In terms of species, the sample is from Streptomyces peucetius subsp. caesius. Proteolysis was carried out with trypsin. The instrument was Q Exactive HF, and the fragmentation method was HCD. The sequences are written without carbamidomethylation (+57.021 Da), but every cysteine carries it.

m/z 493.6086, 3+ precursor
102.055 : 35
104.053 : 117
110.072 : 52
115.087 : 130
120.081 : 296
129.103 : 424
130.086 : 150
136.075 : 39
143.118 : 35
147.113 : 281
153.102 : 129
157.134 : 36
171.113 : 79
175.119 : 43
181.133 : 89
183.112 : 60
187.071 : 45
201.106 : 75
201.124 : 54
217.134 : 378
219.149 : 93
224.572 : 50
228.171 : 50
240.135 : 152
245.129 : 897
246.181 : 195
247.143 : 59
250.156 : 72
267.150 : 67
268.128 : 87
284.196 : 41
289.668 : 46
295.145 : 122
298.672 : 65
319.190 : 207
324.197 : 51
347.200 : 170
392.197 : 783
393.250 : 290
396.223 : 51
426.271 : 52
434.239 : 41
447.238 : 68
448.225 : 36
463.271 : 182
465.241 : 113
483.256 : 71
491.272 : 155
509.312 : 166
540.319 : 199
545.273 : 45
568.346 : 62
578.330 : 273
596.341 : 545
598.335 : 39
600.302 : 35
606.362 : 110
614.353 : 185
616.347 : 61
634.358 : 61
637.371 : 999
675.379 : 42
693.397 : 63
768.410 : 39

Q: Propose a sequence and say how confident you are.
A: EGVKLSPMPFFVK
Reliability: near certain, 99%

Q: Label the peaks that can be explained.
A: 147.113 y1; 246.181 y2; 393.250 y3; 540.319 y4; 637.371 y5; 319.190 y5(2+); 768.410 y6; 187.071 b2; 614.353 b6; 129.103 y1-18; 130.086 y1-17; 228.171 y2-18; 268.128 b3-18; 396.223 b4-18; 509.312 b5-18; 596.341 b6-18; 298.672 b6-18(2+); 693.397 b7-18; 347.200 b7-18(2+); 102.055 a1; 183.112 internal LS-18; 201.124 internal LS; 217.134 internal PF-28; 219.149 internal FV-28; 245.129 internal PF; 247.143 internal FV; 267.150 internal FF-28; 295.145 internal FF; 392.197 internal PFF; 426.271 internal KLSP; 104.053 imm M; 120.081 imm F

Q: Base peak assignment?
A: m/z 637.371 is labelled y5, which refers to the last 5 residues (PFFVK), charge 1+.